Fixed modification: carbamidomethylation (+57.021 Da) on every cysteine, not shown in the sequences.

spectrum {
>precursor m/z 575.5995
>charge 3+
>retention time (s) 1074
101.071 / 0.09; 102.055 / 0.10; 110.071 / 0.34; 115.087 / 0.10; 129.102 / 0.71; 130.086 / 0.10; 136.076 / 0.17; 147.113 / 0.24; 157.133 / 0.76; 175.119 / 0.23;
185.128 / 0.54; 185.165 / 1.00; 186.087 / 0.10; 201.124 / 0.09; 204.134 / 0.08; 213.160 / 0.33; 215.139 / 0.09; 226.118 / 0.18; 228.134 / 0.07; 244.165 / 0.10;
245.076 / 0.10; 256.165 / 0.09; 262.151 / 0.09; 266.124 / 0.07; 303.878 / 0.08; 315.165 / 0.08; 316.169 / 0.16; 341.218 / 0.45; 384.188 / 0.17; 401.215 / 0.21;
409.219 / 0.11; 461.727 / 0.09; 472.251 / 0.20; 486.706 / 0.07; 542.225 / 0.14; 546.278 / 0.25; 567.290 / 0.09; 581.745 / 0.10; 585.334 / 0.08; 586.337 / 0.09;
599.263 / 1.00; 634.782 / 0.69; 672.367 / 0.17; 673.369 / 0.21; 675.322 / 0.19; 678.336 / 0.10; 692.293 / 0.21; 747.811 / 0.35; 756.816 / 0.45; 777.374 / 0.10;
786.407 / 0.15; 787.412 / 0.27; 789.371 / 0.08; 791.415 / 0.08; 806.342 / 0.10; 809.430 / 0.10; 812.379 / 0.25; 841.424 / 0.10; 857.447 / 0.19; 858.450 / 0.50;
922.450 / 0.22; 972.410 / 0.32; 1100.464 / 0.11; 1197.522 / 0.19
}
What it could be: {"LVEDAPQCHEHFSR": "99%"}
Elemental formula: C73H109N23O24S
Monoisotopic mass: 1723.7737 Da
Precursor error: +1.7 ppm
Protein: Carnosine synthase 1 (CARNS1, A5YM72)
Order not shown by the fragments: L1-V2
What each peak is:
185.165,a2
599.263,y9^2
634.782,y10^2
756.816,y12^2
747.811,y12-H2O^2
110.071,Imm-H
213.160,b2
972.410,y7
546.278,y4
812.379,y6
175.119,y1
692.293,y11^2
675.322,y5
1197.522,y9
226.118,int PQ
542.225,y8-NH3^2
409.219,y3
1100.464,y8
102.055,Imm-E
245.076,int ED
581.745,b10-NH3^2
262.151,y2
101.071,Imm-Q
486.706,y7^2

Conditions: The sample was sourced from Homo sapiens. Sample conditions: material: right atrium biopsy; clinical group: mitral valve regurgitation; fraction: 10. Protein digestion was performed with trypsin. MS instrument: Q Exactive | fragmentation: HCD.